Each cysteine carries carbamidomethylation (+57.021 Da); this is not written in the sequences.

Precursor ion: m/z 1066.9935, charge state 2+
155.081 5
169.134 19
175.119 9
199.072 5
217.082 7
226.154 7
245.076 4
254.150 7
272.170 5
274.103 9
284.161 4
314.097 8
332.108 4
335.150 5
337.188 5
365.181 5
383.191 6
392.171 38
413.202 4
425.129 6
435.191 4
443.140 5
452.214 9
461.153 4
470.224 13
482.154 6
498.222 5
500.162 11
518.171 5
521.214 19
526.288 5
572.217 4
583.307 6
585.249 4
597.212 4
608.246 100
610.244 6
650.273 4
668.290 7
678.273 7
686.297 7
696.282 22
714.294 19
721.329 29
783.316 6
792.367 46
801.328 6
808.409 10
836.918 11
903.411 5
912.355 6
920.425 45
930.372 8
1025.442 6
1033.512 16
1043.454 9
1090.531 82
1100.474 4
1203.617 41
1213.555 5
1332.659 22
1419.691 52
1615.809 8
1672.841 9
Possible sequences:
- EDSEGPVSELGLQAISEGCR: firm
PTMs: only the fixed ones; Calculated mass: 2131.9692 Da; Explained intensity: 85%; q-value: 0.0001; Stretches of unproven order: E1-D2, P6-V7
Interpreted peaks: 608.246 y5; 1090.531 y10; 1419.691 y13; 792.367 y7; 920.425 y8; 1203.617 y11; 392.171 y3; 721.329 y6; 1332.659 y12; 696.282 b7-H2O; 521.214 y4; 714.294 b7; 1033.512 y9; 500.162 b5-H2O; 836.918 y16 2+; 808.409 y15 2+; 274.103 internal SEG; 1043.454 b10; 175.119 y1; 1672.841 y16; 314.097 b3-H2O; 930.372 b9; 1615.809 y15; 686.297 a7; 217.082 a2; 254.150 internal GPV; 583.307 internal PVSELG; 912.355 b9-H2O; 383.191 internal EGPV; 1025.442 b10-H2O; 783.316 b8-H2O; 801.328 b8; 443.140 b4-H2O; 526.288 internal PVSEL; 1213.555 b12; 518.171 b5; 335.150 y2; 155.081 internal GP; 461.153 b4; 332.108 b3; 413.202 internal PVSE; 597.212 b6-H2O; 245.076 b2; 284.161 internal PVS; 1100.474 b11

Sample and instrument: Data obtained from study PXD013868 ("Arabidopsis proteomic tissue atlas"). Taxon: Arabidopsis thaliana. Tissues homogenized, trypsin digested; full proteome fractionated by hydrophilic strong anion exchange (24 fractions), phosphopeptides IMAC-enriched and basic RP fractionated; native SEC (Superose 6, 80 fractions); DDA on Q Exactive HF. Sample conditions: strain: Columbia-0; genotype: wild type. The proteins underwent trypsin digestion. The peptide ions were fragmented by HCD; the mass spectrometer was Q Exactive HF.